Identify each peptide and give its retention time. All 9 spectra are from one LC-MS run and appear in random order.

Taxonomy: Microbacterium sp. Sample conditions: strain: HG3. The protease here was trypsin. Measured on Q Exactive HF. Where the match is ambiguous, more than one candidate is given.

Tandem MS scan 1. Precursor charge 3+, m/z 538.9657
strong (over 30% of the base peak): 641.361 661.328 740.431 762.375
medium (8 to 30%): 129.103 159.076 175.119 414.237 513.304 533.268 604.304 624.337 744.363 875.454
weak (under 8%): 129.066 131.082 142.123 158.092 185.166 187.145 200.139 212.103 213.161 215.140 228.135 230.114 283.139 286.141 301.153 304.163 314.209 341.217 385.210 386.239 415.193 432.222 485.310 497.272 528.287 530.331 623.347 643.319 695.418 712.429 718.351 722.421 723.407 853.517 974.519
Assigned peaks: 129.066 [int(GA)], 131.082 [int(TG-CO)], 158.092 [y1-NH3], 159.076 [int(TG)], 175.119 [y1], 185.166 [int(LV-CO)], 187.145 [int(IT-CO)], 200.139 [int(VQ-CO)], 212.103 [int(TQ-H2O)], 213.161 [int(LV)], 215.140 [int(IT)], 228.135 [int(VQ)], 230.114 [int(TQ)], 283.139 [b3-H2O], 286.141 [int(GDL)], 301.153 [b3], 304.163 [y2], 314.209 [int(VIT)], 341.217 [int(LVQ)], 385.210 [int(GDLV)], 386.239 [a4], 414.237 [b4], 415.193 [y3-NH3], 432.222 [y3], 485.310 [a5], 513.304 [b5], 533.268 [y4], 604.304 [y5], 623.347 [b6-H2O], 624.337 [b6-NH3], 641.361 [b6], 643.319 [y6-H2O], 661.328 [y6], 722.421 [b7-H2O], 723.407 [b7-NH3], 740.431 [b7], 744.363 [y7-H2O], 762.375 [y7], 853.517 [b8], 875.454 [y8], 974.519 [y9]
Best hit: KGDLVQVITGATQER
Match probability: 99%
Recorded at 53.2 min

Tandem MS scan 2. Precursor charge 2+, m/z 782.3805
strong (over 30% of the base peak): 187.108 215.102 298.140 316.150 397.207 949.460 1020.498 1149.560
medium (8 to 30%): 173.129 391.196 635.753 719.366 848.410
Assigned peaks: 187.108 [a2], 215.102 [b2], 298.140 [b3-H2O], 316.150 [b3], 391.196 [y3], 397.207 [b4-H2O], 719.366 [y6], 848.410 [y7], 949.460 [y8], 1020.498 [y9]
Best hit: DVTVEATEEAKSER
Match probability: 99%
Recorded at 17.3 min

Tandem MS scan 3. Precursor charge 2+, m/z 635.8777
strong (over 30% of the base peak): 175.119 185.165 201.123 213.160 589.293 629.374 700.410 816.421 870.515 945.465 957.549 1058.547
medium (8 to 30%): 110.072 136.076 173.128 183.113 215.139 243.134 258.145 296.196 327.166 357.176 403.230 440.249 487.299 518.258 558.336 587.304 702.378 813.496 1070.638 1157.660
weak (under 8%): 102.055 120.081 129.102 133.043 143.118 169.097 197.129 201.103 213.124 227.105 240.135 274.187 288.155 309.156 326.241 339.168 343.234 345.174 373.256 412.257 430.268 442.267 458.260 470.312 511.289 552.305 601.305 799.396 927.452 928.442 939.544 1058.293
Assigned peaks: 173.128 [a2], 175.119 [y1], 183.113 [b2-H2O], 201.123 [b2], 240.135 [int(LSG-H2O)], 258.145 [int(LSG)], 274.187 [y2], 288.155 [int(SLS)], 296.196 [b3-H2O], 345.174 [int(SLSG)], 373.256 [y3], 430.268 [a5], 440.249 [b5-H2O], 458.260 [b5], 487.299 [y4], 558.336 [y5], 629.374 [y6], 700.410 [y7], 813.496 [y8], 870.515 [y9], 939.544 [y10-H2O], 957.549 [y10], 1070.638 [y11], 1157.660 [y12]
Best hit: ISLSGLAAANVVR
Match probability: 99%
Looks chimeric with: LVLENLADVER [z=2] - 213.160 [b2], 326.241 [b3], 403.230 [y3], 518.258 [y4], 589.293 [y5], 702.378 [y6], 816.421 [y7], 945.465 [y8], 1058.547 [y9]
Recorded at 66.2 min

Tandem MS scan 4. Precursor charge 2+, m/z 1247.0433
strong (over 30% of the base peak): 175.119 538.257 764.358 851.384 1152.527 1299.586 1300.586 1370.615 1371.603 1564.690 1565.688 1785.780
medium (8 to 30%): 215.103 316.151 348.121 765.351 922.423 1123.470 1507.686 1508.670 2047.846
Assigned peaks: 175.119 [y1], 215.103 [b2], 316.151 [b3], 348.121 [int(TMD)], 538.257 [y4], 764.358 [y6], 851.384 [y7], 922.423 [y8], 1123.470 [b10], 1152.527 [y10], 1299.586 [y11], 1300.586 [y11 iso1], 1370.615 [y12], 1507.686 [y13], 1564.690 [y14], 1565.688 [y14 iso1]
Best hit: DVTMDFGYGHAFTEASPEAYER
Match probability: 99%
Recorded at 77.2 min

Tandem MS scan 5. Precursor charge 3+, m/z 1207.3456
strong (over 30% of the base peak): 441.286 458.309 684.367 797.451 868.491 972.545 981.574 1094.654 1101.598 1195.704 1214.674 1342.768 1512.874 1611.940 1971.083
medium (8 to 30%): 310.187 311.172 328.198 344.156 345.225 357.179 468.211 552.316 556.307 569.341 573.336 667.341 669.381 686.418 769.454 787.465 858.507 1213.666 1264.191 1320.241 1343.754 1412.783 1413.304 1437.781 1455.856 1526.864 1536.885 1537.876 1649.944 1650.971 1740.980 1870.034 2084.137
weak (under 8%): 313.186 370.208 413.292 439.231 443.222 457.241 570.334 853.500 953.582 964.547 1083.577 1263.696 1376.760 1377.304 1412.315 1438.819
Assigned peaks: 310.187 [b3-H2O], 311.172 [b3-NH3], 313.186 [int(AQL)], 328.198 [b3], 344.156 [int(TGGQ)], 345.225 [y3], 357.179 [int(LQD)], 370.208 [int(QLQ)], 441.286 [b4], 458.309 [y4], 552.316 [b5-NH3], 556.307 [y5-NH3], 569.341 [b5], 573.336 [y5], 667.341 [b6-NH3], 684.367 [b6], 686.418 [y6], 769.454 [y7-H2O], 787.465 [y7], 797.451 [b7], 858.507 [y8], 868.491 [b8], 953.582 [a9], 964.547 [b9-NH3], 972.545 [y9], 981.574 [b9], 1083.577 [y10-H2O], 1094.654 [b10], 1101.598 [y10], 1195.704 [b11], 1214.674 [y11], 1263.696 [y24++], 1264.191 [y24++ iso1], 1320.241 [y25++], 1342.768 [y12], 1376.760 [y26++], 1412.315 [y27++], 1438.819 [y13-NH3], 1455.856 [y13], 1512.874 [y14], 1536.885 [b15], 1537.876 [b15 iso1], 1611.940 [y15], 1649.944 [b16], 1740.980 [y16], 1870.034 [y17], 1971.083 [y18], 2084.137 [y19]
Best hit: KAQLQDIAILTGGQVITEEVGLKLENATLDLLGR
Match probability: 99%
Recorded at 129.9 min

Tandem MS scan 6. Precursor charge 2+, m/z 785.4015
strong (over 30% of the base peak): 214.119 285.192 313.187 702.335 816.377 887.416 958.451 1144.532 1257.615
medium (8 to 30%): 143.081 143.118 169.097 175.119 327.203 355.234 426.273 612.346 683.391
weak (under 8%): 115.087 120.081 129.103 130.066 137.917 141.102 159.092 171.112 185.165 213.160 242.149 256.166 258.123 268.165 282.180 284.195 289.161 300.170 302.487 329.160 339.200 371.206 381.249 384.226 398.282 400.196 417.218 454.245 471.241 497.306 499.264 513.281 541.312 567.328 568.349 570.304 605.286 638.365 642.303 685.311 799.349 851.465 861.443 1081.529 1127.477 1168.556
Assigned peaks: 115.087 [a2], 143.081 [b2], 143.118 [int(AV-CO)], 159.092 [imm. W], 171.112 [int(AV)], 175.119 [y1], 185.165 [int(VI-CO)], 213.160 [int(VI)], 214.119 [b3], 242.149 [int(AAV)], 258.123 [int(WA)], 284.195 [int(AVI)], 285.192 [a4], 289.161 [y3], 300.170 [int(IW)], 313.187 [b4], 329.160 [int(WAA)], 355.234 [int(AAVI)], 371.206 [int(IWA)], 400.196 [y4-NH3], 417.218 [y4], 426.273 [b5], 605.286 [y6], 612.346 [b6], 683.391 [b7], 685.311 [y7-NH3], 702.335 [y7], 799.349 [y8-NH3], 816.377 [y8], 887.416 [y9], 958.451 [y10], 1144.532 [y11], 1257.615 [y12]
Best hit: AAAVIWAANPGMQGGR
Match probability: 99%
Recorded at 55.0 min

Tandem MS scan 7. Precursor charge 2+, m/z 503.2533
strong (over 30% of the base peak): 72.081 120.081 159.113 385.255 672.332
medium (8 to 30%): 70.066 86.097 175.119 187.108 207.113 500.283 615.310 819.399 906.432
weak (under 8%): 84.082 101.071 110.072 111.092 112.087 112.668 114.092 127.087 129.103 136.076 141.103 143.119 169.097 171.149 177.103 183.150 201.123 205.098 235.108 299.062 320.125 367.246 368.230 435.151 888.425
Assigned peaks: 70.066 [imm. P], 72.081 [imm. V], 86.097 [imm. L/I], 112.087 [imm. R-NH3], 120.081 [imm. F], 159.113 [a2], 169.097 [b2-H2O], 175.119 [y1], 177.103 [int(FG-CO)], 187.108 [b2], 205.098 [int(FG)], 207.113 [int(SF-CO)], 235.108 [int(SF)], 320.125 [int(FGD)], 367.246 [y3-H2O], 368.230 [y3-NH3], 385.255 [y3], 435.151 [int(FGDD)], 500.283 [y4], 615.310 [y5], 672.332 [y6], 819.399 [y7], 888.425 [y8-H2O], 906.432 [y8]
Best hit: VSFGDDPLR
Match probability: 99%
Recorded at 47.1 min

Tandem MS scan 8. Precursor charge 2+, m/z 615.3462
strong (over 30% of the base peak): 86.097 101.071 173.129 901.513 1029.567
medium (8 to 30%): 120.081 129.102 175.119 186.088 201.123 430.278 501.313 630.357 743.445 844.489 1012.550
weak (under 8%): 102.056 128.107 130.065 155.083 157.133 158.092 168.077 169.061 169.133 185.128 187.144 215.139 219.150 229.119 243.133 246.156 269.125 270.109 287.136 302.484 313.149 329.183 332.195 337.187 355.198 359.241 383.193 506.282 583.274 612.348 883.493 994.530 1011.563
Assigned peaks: 86.097 [imm. L/I], 101.071 [imm. Q], 102.056 [imm. E], 157.133 [int(AL-CO)], 158.092 [y1-NH3], 173.129 [a2], 175.119 [y1], 185.128 [int(AL)], 186.088 [int(QG)], 187.144 [int(TL-CO)], 201.123 [b2], 215.139 [int(TL)], 243.133 [int(LE)], 246.156 [y2], 269.125 [int(QGT-H2O)], 287.136 [int(QGT)], 329.183 [b3], 359.241 [y3], 430.278 [y4], 501.313 [y5], 506.282 [y10-H2O++], 612.348 [y6-H2O], 630.357 [y6], 743.445 [y7], 844.489 [y8], 883.493 [y9-H2O], 901.513 [y9], 1011.563 [y10-H2O], 1012.550 [y10-NH3], 1029.567 [y10]
Best hit: TVQGTLEAALAR
Match probability: 99%
Recorded at 61.1 min

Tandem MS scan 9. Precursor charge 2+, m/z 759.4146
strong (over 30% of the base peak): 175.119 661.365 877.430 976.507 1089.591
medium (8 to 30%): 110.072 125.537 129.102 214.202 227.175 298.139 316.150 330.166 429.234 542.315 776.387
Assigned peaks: 175.119 [y1], 227.175 [int(LL)], 298.139 [b3-H2O], 316.150 [b3], 330.166 [int(SEL)], 429.234 [b4], 542.315 [b5], 661.365 [y7], 776.387 [y8], 877.430 [y9], 976.507 [y10], 1089.591 [y11]
Best hit: VSELLVTDGTVTGAR
Match probability: 99%
Recorded at 52.4 min